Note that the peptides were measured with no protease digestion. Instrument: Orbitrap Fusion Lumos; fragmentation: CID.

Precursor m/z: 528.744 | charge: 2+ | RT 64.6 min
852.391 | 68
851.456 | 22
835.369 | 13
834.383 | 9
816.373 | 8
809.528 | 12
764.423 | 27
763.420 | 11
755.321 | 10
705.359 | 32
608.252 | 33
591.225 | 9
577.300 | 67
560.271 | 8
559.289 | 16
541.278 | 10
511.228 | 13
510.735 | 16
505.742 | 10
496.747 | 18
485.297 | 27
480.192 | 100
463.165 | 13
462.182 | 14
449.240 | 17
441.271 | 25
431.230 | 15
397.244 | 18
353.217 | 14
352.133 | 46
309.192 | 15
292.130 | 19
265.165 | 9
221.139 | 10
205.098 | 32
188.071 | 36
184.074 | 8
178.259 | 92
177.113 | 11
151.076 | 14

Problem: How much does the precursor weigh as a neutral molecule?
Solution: From (m/z − 1.00728) × 2 we get 1055.473 Da.

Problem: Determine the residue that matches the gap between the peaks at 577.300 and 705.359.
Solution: They sit 128.059 apart, and that matches glutamine (Q) (residue mass 128.059).

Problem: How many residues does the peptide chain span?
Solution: Length: 8 residues.

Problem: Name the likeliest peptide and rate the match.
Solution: LSTFQQM[Oxidation]W (confident)

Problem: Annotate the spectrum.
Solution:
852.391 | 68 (b7)
851.456 | 22 (?)
835.369 | 13 (b7-NH3)
834.383 | 9 (b7-H2O)
816.373 | 8 (?)
809.528 | 12 (?)
764.423 | 27 (?)
763.420 | 11 (?)
755.321 | 10 (y5)
705.359 | 32 (b6)
608.252 | 33 (y4)
591.225 | 9 (y4-NH3)
577.300 | 67 (b5)
560.271 | 8 (b5-NH3)
559.289 | 16 (b5-H2O)
541.278 | 10 (?)
511.228 | 13 (?)
510.735 | 16 (?)
505.742 | 10 (?)
496.747 | 18 (prec-CH4SO(2+))
485.297 | 27 (?)
480.192 | 100 (y3)
463.165 | 13 (y3-NH3)
462.182 | 14 (y3-H2O)
449.240 | 17 (b4)
441.271 | 25 (?)
431.230 | 15 (b4-H2O)
397.244 | 18 (?)
353.217 | 14 (?)
352.133 | 46 (y2)
309.192 | 15 (?)
292.130 | 19 (?)
265.165 | 9 (?)
221.139 | 10 (?)
205.098 | 32 (y1)
188.071 | 36 (?)
184.074 | 8 (?)
178.259 | 92 (?)
177.113 | 11 (?)
151.076 | 14 (?)

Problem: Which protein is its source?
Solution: Actin, cytoplasmic 2 (ACTG1, P63261), residues 349 to 356 (not unique: other genes encoding it, 11).

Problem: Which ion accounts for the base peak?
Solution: m/z 480.192 = y3; the last 3 residues (QMW), charge 1+.